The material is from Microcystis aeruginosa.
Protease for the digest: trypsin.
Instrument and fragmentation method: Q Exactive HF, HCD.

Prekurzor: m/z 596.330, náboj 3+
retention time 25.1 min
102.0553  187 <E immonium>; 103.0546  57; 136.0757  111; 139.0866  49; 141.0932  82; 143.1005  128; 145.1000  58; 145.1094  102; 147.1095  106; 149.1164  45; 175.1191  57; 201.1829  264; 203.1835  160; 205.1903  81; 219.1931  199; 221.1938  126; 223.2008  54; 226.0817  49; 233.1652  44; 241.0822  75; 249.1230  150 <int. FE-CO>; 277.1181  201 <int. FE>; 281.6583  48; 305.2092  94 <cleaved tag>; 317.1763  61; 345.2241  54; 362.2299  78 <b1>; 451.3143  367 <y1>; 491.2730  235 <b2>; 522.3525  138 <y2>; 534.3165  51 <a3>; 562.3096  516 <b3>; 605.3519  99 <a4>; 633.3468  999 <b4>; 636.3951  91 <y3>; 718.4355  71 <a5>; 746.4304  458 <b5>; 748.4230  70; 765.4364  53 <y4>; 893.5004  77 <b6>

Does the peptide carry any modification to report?
Yes: an iTRAQ 8-plex tag on the N-terminus and an iTRAQ 8-plex tag on K11.

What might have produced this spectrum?
[iTRAQ8plex]-GEAAIFEENAK[iTRAQ8plex]
ID confidence: almost certain

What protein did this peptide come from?
Band 7 protein (MAE_17740, B0JWB6), residues 339 to 349.

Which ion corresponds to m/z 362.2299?
m/z 362.2299 is assigned as b1, that is, the first residue (G), charge 1+.

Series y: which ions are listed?
y1, y2, y3 and y4.

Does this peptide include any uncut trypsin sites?
Missed cleavages: none.